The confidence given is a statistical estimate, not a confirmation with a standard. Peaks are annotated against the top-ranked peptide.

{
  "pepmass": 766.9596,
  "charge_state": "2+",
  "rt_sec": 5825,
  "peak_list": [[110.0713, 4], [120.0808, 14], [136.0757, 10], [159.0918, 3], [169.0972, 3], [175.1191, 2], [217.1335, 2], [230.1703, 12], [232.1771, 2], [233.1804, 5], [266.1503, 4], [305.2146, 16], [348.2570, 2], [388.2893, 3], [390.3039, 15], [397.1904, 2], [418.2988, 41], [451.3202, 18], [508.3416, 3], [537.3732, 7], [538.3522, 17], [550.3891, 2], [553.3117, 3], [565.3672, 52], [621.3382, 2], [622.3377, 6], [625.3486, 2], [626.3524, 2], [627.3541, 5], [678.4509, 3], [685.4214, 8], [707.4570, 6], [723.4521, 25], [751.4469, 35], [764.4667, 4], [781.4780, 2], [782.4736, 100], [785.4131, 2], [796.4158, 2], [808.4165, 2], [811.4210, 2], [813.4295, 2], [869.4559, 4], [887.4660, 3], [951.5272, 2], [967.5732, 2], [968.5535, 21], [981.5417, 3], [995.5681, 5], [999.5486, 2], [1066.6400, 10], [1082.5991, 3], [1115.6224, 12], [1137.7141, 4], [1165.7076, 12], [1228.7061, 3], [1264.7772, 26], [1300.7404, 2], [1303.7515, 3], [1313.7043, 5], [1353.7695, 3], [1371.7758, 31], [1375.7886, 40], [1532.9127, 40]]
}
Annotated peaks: 120.0808 (imm(F)); 159.0918 (imm(W)); 305.2146 (cleaved tag); 390.3039 (a1); 418.2988 (b1); 451.3202 (y1); 537.3732 (a2); 538.3522 (y2); 565.3672 (b2); 685.4214 (y3); 723.4521 (a3); 751.4469 (b3); 764.4667 (y4-H2O); 782.4736 (y4); 951.5272 (y5-NH3); 967.5732 (a5); 968.5535 (y5); 995.5681 (b5); 1082.5991 (b6); 1115.6224 (y6); 1532.9127 (p)
Peptide matches:
* (+304.21)-LFWPFSK(+304.21): 0.99
Monoisotopic mass: 1531.9048 Da | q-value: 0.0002

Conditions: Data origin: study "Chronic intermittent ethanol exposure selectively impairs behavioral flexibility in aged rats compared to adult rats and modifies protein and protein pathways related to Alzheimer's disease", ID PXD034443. Organism: Rattus norvegicus. The sample: material: hippocampus; time: young adult (8 weeks old at start); tmt mix: ethanol gavage and water gavage rats; fraction: 11. Digestion protease: trypsin. The measurements were made on Q Exactive HF.